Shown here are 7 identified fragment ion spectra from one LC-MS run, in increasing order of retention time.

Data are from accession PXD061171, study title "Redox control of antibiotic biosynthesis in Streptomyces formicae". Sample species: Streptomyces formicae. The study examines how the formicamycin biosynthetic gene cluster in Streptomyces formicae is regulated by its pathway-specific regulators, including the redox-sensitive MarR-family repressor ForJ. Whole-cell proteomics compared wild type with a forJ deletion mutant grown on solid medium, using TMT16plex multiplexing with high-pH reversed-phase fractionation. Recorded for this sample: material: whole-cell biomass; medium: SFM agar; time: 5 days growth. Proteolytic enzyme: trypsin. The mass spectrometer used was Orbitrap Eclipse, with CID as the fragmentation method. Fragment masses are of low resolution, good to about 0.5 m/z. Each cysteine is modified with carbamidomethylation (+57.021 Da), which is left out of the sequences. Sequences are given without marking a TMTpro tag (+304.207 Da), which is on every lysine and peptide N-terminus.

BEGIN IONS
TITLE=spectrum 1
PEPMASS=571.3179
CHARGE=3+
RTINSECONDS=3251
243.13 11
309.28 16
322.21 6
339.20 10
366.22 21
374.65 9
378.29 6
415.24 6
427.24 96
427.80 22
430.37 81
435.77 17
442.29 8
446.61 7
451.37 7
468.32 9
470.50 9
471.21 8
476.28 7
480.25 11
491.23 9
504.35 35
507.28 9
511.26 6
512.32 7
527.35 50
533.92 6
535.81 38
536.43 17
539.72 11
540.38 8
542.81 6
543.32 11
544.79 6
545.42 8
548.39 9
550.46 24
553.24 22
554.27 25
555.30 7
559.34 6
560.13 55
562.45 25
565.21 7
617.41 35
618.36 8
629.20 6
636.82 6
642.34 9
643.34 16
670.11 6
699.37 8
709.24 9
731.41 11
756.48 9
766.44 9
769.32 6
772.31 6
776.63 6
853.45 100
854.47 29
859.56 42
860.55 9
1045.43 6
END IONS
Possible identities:
  AGALNQPGGPEQLR: 99%
Elemental formula: C67[13C]7H123N21[15N]2O23 | Theoretical neutral mass: 1710.9338 Da | Intensity explained: 50% | Taxon: Streptomyces formicae | Observed mass: 1710.932 Da | Order not shown by the fragments: A1-A3, E11-R14
What each peak is: 415.24 -> b2-H2O | 427.24 -> y8²⁺ | 430.37 -> b6²⁺ | 476.28 -> a3 | 491.23 -> y9²⁺ | 504.35 -> b3 | 507.28 -> b8²⁺ | 535.81 -> b9²⁺ | 545.42 -> y4 | 548.39 -> y10²⁺ | 617.41 -> b4 | 618.36 -> b4 13C | 642.34 -> y5 | 699.37 -> y6 | 731.41 -> b5 | 756.48 -> y7 | 853.45 -> y8 | 854.47 -> y8 13C | 859.56 -> b6 | 860.55 -> b6 13C

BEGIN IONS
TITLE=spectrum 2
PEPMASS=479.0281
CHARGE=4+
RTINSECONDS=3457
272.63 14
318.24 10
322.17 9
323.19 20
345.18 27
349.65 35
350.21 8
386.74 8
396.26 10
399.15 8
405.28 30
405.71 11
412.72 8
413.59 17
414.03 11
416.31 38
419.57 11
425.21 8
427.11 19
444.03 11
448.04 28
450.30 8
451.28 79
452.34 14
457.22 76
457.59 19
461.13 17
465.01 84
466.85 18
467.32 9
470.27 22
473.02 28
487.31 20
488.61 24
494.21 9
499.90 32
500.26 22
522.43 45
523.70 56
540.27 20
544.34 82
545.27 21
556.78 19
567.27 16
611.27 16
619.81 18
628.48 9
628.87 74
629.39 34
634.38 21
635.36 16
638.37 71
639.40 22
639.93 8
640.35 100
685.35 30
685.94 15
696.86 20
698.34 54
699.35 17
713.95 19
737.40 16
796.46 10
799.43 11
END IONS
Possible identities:
  ATHVITGAGSGIGAAVAR: 99%
Elemental formula: C76[13C]7H142N24[15N]2O25 | Theoretical neutral mass: 1912.0815 Da | Intensity explained: 19% | Taxon: Streptomyces formicae | Observed mass: 1912.083 Da | Order not shown by the fragments: A1-G11, V16-R18
What each peak is: 345.18 -> y3 | 416.31 -> y4 | 487.31 -> y5 | 544.34 -> y6 | 545.27 -> y6 13C | 628.87 -> b11²⁺ | 685.35 -> b12²⁺ or a4 | 713.95 -> b13²⁺

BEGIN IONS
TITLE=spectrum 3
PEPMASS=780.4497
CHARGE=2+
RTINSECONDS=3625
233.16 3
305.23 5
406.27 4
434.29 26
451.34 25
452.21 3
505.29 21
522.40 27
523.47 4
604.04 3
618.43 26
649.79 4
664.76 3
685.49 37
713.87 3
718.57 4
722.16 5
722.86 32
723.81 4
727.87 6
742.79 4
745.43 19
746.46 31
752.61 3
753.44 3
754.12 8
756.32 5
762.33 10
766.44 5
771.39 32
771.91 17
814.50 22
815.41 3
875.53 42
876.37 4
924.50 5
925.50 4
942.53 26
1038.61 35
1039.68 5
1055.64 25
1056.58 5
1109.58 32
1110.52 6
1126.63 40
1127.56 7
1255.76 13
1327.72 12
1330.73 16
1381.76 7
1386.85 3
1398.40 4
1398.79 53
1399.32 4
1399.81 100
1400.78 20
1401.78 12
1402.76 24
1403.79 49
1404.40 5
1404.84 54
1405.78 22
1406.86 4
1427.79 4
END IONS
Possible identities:
  EALQEYAK: 99%
Elemental formula: C58[13C]14H116N12[15N]4O21 | Theoretical neutral mass: 1558.8852 Da | Intensity explained: 47% | Taxon: Streptomyces formicae | Observed mass: 1558.885 Da | Order not shown by the fragments: none
What each peak is: 406.27 -> a1 | 434.29 -> b1 | 451.34 -> y1 | 452.21 -> y1 13C | 505.29 -> b2 | 522.40 -> y2 | 523.47 -> y2 13C | 618.43 -> b3 | 685.49 -> y3 | 718.57 -> a4 | 746.46 -> b4 | 771.39 -> precursor-H2O²⁺ | 814.50 -> y4 | 815.41 -> y4 13C | 875.53 -> b5 | 876.37 -> b5 13C | 924.50 -> y5-H2O | 942.53 -> y5 | 1038.61 -> b6 | 1039.68 -> b6 13C | 1055.64 -> y6 | 1056.58 -> y6 13C | 1109.58 -> b7 | 1110.52 -> b7 13C | 1126.63 -> y7 | 1127.56 -> y7 13C

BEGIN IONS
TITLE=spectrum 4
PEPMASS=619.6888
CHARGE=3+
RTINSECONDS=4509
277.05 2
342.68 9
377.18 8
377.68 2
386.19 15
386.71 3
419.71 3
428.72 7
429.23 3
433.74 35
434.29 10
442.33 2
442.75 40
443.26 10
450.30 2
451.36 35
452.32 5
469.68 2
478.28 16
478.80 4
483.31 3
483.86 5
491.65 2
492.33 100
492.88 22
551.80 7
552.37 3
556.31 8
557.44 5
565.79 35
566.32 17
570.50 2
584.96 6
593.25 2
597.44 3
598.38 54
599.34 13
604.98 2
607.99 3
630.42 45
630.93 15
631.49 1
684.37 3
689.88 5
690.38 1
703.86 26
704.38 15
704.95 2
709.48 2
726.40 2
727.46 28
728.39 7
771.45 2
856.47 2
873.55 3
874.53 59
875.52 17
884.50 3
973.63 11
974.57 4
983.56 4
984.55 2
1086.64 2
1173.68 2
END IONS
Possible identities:
  NHQSLVFEFK: 99%
Elemental formula: C74[13C]14H135N17[15N]4O22 | Theoretical neutral mass: 1856.0442 Da | Intensity explained: 77% | Taxon: Streptomyces formicae | Observed mass: 1856.045 Da | Order not shown by the fragments: N1-H2
What each peak is: 342.68 -> b3²⁺ | 386.19 -> b4²⁺ | 433.74 -> b5-H2O²⁺ | 442.75 -> b5²⁺ | 451.36 -> y1 | 452.32 -> y1 13C | 478.28 -> y5-H2O²⁺ | 483.31 -> b6-H2O²⁺ | 492.33 -> b6²⁺ | 556.31 -> b2 | 565.79 -> b7²⁺ | 598.38 -> y2 | 599.34 -> y2 13C | 630.42 -> b8²⁺ | 684.37 -> b3 | 703.86 -> b9²⁺ | 709.48 -> y3-H2O | 727.46 -> y3 | 728.39 -> y3 13C | 771.45 -> b4 | 856.47 -> y4-H2O | 874.53 -> y4 | 875.52 -> y4 13C | 884.50 -> b5 | 973.63 -> y5 | 974.57 -> y5 13C | 983.56 -> b6 | 984.55 -> b6 13C | 1086.64 -> y6 | 1173.68 -> y7

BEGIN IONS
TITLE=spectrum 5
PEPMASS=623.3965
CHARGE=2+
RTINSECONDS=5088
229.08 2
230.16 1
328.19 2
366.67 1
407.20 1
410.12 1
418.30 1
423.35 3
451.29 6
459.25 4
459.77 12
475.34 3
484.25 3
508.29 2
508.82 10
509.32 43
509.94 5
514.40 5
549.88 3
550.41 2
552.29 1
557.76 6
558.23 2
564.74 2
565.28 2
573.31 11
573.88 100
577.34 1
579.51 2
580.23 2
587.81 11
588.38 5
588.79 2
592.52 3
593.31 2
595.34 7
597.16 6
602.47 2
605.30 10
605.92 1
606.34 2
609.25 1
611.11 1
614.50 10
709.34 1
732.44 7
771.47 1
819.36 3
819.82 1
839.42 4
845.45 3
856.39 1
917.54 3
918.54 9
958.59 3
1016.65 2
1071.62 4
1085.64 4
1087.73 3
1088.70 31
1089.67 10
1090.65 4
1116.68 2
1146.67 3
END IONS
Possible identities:
  GIQELLLR: 90%
Elemental formula: C50[13C]7H101N13[15N]2O15 | Theoretical neutral mass: 1244.7777 Da | Intensity explained: 9% | Taxon: Streptomyces formicae | Observed mass: 1244.778 Da | Order not shown by the fragments: G1-I2, Q3-E4
What each peak is: 475.34 -> b2 | 514.40 -> y4 | 614.50 -> precursor-H2O²⁺ | 732.44 -> b4 | 845.45 -> b5 | 958.59 -> b6 | 1071.62 -> b7

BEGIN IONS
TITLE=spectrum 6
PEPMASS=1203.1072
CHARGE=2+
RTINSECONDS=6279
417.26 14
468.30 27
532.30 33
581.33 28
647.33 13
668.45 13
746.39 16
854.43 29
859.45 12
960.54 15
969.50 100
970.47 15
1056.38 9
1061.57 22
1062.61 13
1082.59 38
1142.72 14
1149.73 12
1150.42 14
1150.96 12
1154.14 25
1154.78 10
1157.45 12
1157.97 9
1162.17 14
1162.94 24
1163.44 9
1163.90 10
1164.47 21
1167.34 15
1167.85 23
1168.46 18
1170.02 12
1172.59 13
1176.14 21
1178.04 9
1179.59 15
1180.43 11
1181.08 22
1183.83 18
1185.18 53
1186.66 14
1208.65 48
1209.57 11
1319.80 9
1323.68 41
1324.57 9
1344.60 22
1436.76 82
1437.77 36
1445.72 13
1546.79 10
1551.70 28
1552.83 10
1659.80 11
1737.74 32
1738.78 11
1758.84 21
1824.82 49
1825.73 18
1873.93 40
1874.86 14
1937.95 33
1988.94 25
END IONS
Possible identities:
  YLSGEDIDFTTLVDDLER: 99%
Elemental formula: C100[13C]7H166N22[15N]2O38 | Theoretical neutral mass: 2404.1970 Da | Intensity explained: 70% | Taxon: Streptomyces formicae | Observed mass: 2404.200 Da | Order not shown by the fragments: G4-E5, L16-R18
What each peak is: 417.26 -> y3 | 468.30 -> b1 | 532.30 -> y4 | 581.33 -> b2 | 647.33 -> y5 | 668.45 -> b3 | 746.39 -> y6 | 854.43 -> b5 | 859.45 -> y7 | 960.54 -> y8 | 969.50 -> b6 | 970.47 -> b6 13C | 1061.57 -> y9 | 1062.61 -> y9 13C | 1082.59 -> b7 | 1179.59 -> b8-H2O | 1180.43 -> b8-H2O 13C | 1208.65 -> y10 | 1209.57 -> y10 13C | 1323.68 -> y11 | 1324.57 -> y11 13C | 1344.60 -> b9 | 1436.76 -> y12 | 1437.77 -> y12 13C | 1445.72 -> b10 | 1546.79 -> b11 | 1551.70 -> y13 | 1552.83 -> y13 13C | 1659.80 -> b12 | 1737.74 -> y15 | 1738.78 -> y15 13C | 1758.84 -> b13 | 1824.82 -> y16 | 1825.73 -> y16 13C | 1873.93 -> b14 | 1874.86 -> b14 13C | 1937.95 -> y17 | 1988.94 -> b15

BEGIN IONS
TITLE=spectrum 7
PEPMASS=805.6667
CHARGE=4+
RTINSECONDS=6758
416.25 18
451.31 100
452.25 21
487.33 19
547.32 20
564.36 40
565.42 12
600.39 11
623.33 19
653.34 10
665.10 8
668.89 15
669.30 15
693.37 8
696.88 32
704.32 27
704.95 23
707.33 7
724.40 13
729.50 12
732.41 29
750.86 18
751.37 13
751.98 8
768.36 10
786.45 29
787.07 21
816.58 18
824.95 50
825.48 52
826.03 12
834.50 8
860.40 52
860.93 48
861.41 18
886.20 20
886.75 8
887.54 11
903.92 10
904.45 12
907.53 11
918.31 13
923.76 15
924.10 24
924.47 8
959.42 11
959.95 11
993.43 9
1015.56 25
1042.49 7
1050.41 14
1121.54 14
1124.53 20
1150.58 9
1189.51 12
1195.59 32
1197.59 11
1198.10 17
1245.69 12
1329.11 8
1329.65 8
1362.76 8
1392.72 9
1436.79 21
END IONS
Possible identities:
  ELPSLDDDFAQLASEFDTLDELK: 90%
Elemental formula: C131[13C]14H225N27[15N]4O50 | Theoretical neutral mass: 3218.6368 Da | Intensity explained: 35% | Taxon: Streptomyces formicae | Observed mass: 3218.638 Da | Order not shown by the fragments: E1-L2, P3-D6, F9-Q11, E15-F16, D17-D20
What each peak is: 451.31 -> y1 | 452.25 -> y1 13C | 547.32 -> b2 | 564.36 -> y2 | 565.42 -> y2 13C | 693.37 -> y3 | 707.33 -> y9²⁺ | 750.86 -> y10²⁺ | 768.36 -> b11²⁺ | 786.45 -> y11²⁺ | 824.95 -> b12²⁺ | 860.40 -> b13²⁺ | 903.92 -> b14²⁺ | 959.42 -> b6 | 1042.49 -> b16²⁺ | 1189.51 -> b8 | 1197.59 -> b19-H2O²⁺